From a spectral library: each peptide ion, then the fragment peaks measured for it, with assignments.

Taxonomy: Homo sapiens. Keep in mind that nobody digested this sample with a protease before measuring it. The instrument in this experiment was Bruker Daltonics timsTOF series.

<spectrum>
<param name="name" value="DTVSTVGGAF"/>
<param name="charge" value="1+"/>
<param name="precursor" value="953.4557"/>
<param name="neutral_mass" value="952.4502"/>
<mz>285.150 298.135 316.147 333.131 351.159 366.172 368.135 373.157 384.177 386.190 397.165 400.130 403.180 406.095 409.213 415.214 424.153 437.213 444.234 450.221 460.188 468.203 473.227 483.203 486.212 501.237 504.234 525.209 531.275 537.231 539.268 543.234 551.279 557.284 567.274 568.270 575.301 583.252 585.283 587.278 596.341 602.120 602.290 611.297 624.288 636.273 638.297 642.303 660.316 662.308 681.317 682.307 689.318 699.324 717.332 751.338 760.370 770.358 788.372 818.357 838.394 875.471 917.429 935.398</mz>
<intensity>7 9 8 7 8 10 8 10 8 7 11 9 22 7 7 13 9 11 8 12 7 87 22 12 91 20 12 8 8 13 18 12 20 26 42 22 16 11 100 18 12 8 21 17 16 9 21 18 18 8 33 11 36 39 19 13 10 42 24 10 9 9 21 9</intensity>
<label>"int(VGGA)" "" "b3" "" "y4" "" "" "" "" "" "" "" "b4" "" "" "" "" "" "" "y5" "" "" "" "" "b5-H2O" "" "b5" "" "" "" "" "" "y6" "" "" "" "" "" "b6-H2O" "" "" "" "" "" "" "" "y7" "b7-H2O" "b7" "" "" "" "" "b8-H2O" "b8" "" "a9" "b9-H2O" "b9" "" "" "" "" ""</label>
</spectrum>
How sure: 99%

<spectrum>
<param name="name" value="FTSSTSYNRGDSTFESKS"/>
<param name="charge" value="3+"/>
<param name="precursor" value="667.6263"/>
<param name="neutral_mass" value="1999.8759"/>
<mz>221.124 249.119 318.141 321.176 345.163 548.147 646.949 655.619 661.625 739.829 835.363 918.402 927.409 1157.483 1227.548 1299.548 1387.590 1390.610 1459.606 1477.647 1578.697 1629.682 1646.709 1665.726 1716.760 1734.741 1735.744 1752.760 1767.743 1816.790 1818.780 1853.810 1863.744 1964.841 1982.859 2000.858</mz>
<intensity>1 2 3 2 1 1 1 2 1 2 1 2 2 2 3 1 1 6 1 13 11 3 1 19 6 3 5 100 1 2 3 19 1 16 21 39</intensity>
<label>"a2" "b2" "b3-H2O" "y3" "" "" "" "" "prec-H2O 3+" "" "" "y17-H2O 2+" "y17 2+" "" "y11" "" "" "y12" "" "y13" "y14" "" "" "y15" "" "y16-H2O" "y16-NH3" "y16" "b16" "" "" "y17" "" "" "" "prec"</label>
</spectrum>
How sure: 99%

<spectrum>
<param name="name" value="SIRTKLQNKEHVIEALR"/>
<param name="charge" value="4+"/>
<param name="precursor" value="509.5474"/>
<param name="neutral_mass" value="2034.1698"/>
<mz>242.167 325.189 343.209 357.224 359.223 430.909 435.232 445.920 446.242 456.267 471.252 488.276 498.309 507.306 517.306 535.313 551.313 554.313 573.845 580.317 584.336 586.364 593.282 601.362 608.308 620.278 627.372 639.334 642.843 652.839 655.883 682.381 686.412 696.398 700.426 710.412 726.450 773.434 784.456 807.419 817.477 837.485 849.481 950.510 960.558 966.546 1008.546 1054.625 1149.045 1190.660 1221.666 1291.709 1307.770 1318.726 1335.728 1361.775 1406.805 1434.796 1449.782 1503.900 1662.821 1676.953 2034.154 2366.344</mz>
<intensity>6 7 4 7 4 7 6 5 9 6 5 60 7 5 4 5 11 5 6 6 4 36 6 100 4 7 5 12 4 4 5 4 8 5 20 6 6 8 4 5 19 27 5 7 10 10 5 7 4 12 12 19 37 15 40 8 32 12 8 7 5 9 48 16</intensity>
<label>"" "" "" "b3" "y3" "" "" "b11 3+" "y11 3+" "" "y4-NH3" "y4" "" "" "" "b9 2+" "" "" "" "" "y5-NH3" "b5" "" "y5" "" "" "" "" "" "" "" "" "" "" "y6" "" "" "" "" "" "" "y7" "" "" "" "y8" "" "" "" "y10-H2O" "" "" "" "b11-NH3" "b11" "" "a12" "b12" "y12" "" "" "b14" "" ""</label>
</spectrum>
How sure: 99%

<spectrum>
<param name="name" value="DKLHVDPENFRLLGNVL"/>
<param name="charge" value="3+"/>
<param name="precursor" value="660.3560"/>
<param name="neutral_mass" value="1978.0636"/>
<mz>467.732 494.265 574.638 583.972 593.334 607.665 708.363 1041.544 1095.585 1254.672 1255.645 1271.704 1351.665 1393.675 1435.765 1438.770 1464.754 1577.835 1634.856 1703.871 1720.909 1730.908 1748.897 1802.952 1819.966 1830.964 1846.955 1847.965 1852.974 1917.055 1946.010 1962.034 1979.027 2628.487</mz>
<intensity>1 2 2 1 2 2 10 5 1 2 1 2 2 2 1 1 3 8 14 1 2 1 100 7 9 3 4 46 1 1 1 7 4 1</intensity>
<label>"b8 2+" "b4" "" "" "b5" "" "b6" "" "" "y11-NH3" "" "y11" "b11" "" "" "" "b12" "b13" "b14" "" "a15" "" "b15" "" "a16" "" "" "b16" "" "" "" "" "" ""</label>
</spectrum>
How sure: 99%